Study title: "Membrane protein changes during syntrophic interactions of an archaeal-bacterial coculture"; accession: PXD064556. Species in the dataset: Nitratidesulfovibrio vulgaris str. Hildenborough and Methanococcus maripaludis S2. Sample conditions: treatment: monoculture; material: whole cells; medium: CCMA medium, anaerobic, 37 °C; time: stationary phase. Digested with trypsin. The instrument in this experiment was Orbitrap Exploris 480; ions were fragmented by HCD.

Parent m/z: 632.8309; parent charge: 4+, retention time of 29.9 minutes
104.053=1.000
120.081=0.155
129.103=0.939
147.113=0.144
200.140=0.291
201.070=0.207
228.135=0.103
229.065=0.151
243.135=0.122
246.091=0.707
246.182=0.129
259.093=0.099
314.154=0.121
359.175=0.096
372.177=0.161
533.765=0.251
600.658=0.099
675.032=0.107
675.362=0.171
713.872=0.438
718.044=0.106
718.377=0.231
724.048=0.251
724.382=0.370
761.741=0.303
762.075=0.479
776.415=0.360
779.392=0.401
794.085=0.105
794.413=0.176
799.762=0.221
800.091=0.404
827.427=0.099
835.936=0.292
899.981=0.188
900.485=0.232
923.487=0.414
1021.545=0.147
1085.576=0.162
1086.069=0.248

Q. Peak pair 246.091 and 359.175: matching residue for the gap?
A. A gap of 113.084 fits leucine or isoleucine (L/I), residue mass 113.084.

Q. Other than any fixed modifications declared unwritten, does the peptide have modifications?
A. Negative.

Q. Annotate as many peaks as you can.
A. 147.113: y1, 246.182: y2, 776.415: y7, 923.487: y8, 713.872: y13 2+, 779.392: y14 2+, 835.936: y15 2+, 899.981: y16 2+, 1085.576: y19 2+, 724.048: y19 3+, 761.741: y20 3+, 799.762: y21 3+, 246.091: b2, 359.175: b3, 129.103: y1-H2O, 827.427: y15-NH3 2+, 229.065: b2-NH3, 794.413: b14-H2O 2+, 200.140: internal NI-CO, 228.135: internal NI, 243.135: internal IE, 259.093: internal EE, 372.177: internal IEE, 104.053: M immonium, 120.081: F immonium, 724.382: y19 3+ iso1, 762.075: y20 3+ iso1, 800.091: y21 3+ iso1, 900.485: y16 2+ iso1, 1086.069: y19 2+ iso1

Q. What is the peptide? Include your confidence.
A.
1. MNIEEIKIMGGFNKFGESEKVK (confident)

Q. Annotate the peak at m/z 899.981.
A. m/z 899.981 is identified as y16 2+, representing the last 16 residues (KIMGGFNKFGESEKVK), charge 2+.